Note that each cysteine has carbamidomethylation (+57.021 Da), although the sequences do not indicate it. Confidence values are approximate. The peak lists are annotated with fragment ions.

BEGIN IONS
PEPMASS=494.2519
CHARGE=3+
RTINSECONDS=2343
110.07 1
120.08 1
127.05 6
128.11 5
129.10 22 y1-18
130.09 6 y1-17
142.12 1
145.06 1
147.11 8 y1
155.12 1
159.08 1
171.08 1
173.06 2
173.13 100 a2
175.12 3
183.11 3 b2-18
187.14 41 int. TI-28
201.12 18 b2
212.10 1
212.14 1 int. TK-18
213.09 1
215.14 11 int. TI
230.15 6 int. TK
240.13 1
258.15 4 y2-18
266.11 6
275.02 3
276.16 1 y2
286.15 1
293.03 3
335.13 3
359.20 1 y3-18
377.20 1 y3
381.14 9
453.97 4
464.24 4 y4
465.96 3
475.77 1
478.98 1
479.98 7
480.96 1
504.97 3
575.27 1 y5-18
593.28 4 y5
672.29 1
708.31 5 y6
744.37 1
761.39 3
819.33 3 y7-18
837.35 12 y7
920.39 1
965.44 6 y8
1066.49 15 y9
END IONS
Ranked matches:
1. TVTITKEDESTEK (0.99)
Modified residues: none
Molecular formula: C61H105N15O27
Monoisotopic mass: 1479.7304 Da
Share of listed intensity explained: 77%
Source protein: E3 ubiquitin-protein ligase RAD18 (RAD18, Q9NS91)
Taxon: Homo sapiens
Precursor neutral mass: 1479.734 Da
Residues the ladder does not order: T1-V2, T3-I4

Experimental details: Source organism: Homo sapiens. Recorded for this sample: strain: HEK293T; material: cells; method: Q Exactive, data-dependent MS/MS. Protein cleavage by trypsin. Precursors were fragmented using HCD.